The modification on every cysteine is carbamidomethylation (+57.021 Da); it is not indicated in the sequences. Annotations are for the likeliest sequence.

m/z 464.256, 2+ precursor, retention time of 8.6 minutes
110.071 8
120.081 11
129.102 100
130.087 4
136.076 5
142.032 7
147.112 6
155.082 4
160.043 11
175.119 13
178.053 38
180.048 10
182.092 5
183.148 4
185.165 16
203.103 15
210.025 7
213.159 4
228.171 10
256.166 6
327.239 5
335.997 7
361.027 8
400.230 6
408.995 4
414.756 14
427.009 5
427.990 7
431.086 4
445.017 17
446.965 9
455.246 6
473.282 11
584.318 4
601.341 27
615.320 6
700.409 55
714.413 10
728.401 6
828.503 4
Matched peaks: 175.119 (y1), 400.230 (y3), 615.320 (y5), 728.401 (y6), 182.092 (b2-18), 455.246 (precursor-18^2+)
Matches:
1. QAITNPQR (confidence 90%)
Modified residues: none
Calculated mass: 926.4934 Da
Bond coverage: 4 of 7
Precursor neutral mass: 926.497 Da

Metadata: Experimental condition: organism: human gut metagenome; material: feces (ex vivo cultured gut microbiota). Digest: trypsin. Peptides were fragmented with HCD and the spectra were recorded on Orbitrap Exploris 480.